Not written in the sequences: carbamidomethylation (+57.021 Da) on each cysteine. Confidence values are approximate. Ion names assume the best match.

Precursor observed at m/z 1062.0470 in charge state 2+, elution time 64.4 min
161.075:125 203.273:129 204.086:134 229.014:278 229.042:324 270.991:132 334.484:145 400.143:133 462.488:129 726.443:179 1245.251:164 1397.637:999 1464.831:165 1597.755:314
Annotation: 1397.637 y12, 1597.755 y14, 726.443 b7
Rank 1: KNAVITVPAYFNDSQRQAT
Estimated confidence: 60%
Could also be: none

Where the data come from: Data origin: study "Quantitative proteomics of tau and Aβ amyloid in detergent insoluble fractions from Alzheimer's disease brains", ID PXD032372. Species of origin: Homo sapiens. Conditions of this sample: material: frontal cortex; clinical group: Alzheimer's disease. Digestion enzyme: Lys-N. Setup: Orbitrap Eclipse, HCD.